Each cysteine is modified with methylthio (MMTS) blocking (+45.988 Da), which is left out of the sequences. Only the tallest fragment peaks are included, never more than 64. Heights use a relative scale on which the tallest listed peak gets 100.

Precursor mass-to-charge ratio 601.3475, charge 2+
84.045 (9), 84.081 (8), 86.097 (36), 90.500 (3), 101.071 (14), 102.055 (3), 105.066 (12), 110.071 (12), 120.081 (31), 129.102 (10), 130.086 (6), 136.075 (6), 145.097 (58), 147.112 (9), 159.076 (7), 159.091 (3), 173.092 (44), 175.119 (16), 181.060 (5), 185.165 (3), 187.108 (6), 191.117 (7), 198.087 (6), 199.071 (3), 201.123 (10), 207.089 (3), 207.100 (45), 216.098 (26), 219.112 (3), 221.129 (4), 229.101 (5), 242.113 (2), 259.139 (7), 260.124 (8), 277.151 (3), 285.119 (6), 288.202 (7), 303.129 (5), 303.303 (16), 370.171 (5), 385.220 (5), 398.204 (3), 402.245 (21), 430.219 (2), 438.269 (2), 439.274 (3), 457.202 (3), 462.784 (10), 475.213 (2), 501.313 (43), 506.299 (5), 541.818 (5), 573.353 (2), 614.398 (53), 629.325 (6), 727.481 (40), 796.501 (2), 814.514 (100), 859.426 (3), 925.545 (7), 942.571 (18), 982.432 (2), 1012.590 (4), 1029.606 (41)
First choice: TASQSLLVNLR
Match confidence: 99%
Could also be: none in contention
Mods: none
Chemical formula: C51H92N16O17
Calculated monoisotopic mass: 1200.6826 Da
Precursor mass error: -1.8 ppm
Share of listed intensity explained: 72%
Bonds covered: 9 of 10
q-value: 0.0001
Observed mass: 1200.680 Da
Peak assignments:
84.045 9 Q-NH3 immonium
84.081 8 unassigned
86.097 36 L/I immonium
90.500 3 unassigned
101.071 14 Q immonium
102.055 3 unassigned
105.066 12 unassigned
110.071 12 unassigned
120.081 31 unassigned
129.102 10 unassigned
130.086 6 unassigned
136.075 6 unassigned
145.097 58 a2
147.112 9 unassigned
159.076 7 internal AS
159.091 3 unassigned
173.092 44 b2
175.119 16 y1
181.060 5 unassigned
185.165 3 unassigned
187.108 6 unassigned
191.117 7 unassigned
198.087 6 internal SQ-H2O
199.071 3 unassigned
201.123 10 internal SL
207.089 3 unassigned
207.100 45 unassigned
216.098 26 internal SQ
219.112 3 unassigned
221.129 4 unassigned
229.101 5 unassigned
242.113 2 b3-H2O
259.139 7 unassigned
260.124 8 b3
277.151 3 unassigned
285.119 6 internal SQS-H2O
288.202 7 y2
303.129 5 internal SQS
303.303 16 unassigned
370.171 5 b4-H2O
385.220 5 y3-NH3
398.204 3 unassigned
402.245 21 y3
430.219 2 unassigned
438.269 2 unassigned
439.274 3 unassigned
457.202 3 b5-H2O
462.784 10 y8-H2O++
475.213 2 b5
501.313 43 y4
506.299 5 y9-H2O++
541.818 5 y10-H2O++
573.353 2 unassigned
614.398 53 y5
629.325 6 unassigned
727.481 40 y6
796.501 2 y7-H2O
814.514 100 y7
859.426 3 unassigned
925.545 7 y8-NH3
942.571 18 y8
982.432 2 unassigned
1012.590 4 unassigned
1029.606 41 y9

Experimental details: The sample under study is from Mus musculus. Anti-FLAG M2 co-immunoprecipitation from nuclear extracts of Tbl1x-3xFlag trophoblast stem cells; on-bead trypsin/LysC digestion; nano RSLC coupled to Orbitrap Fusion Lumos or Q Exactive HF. Experimental condition: strain: TSGFP trophoblast stem cell line; material: trophoblast stem cells; genotype: Tbl1x-3xFlag overexpression; treatment: PD0325901; dose: 3 µM; extract: anti-FLAG co-immunoprecipitation of nuclear extract, on-bead digest; method: Q Exactive HF. The peptides come from proteins digested with trypsin. Spectra were acquired by HCD fragmentation.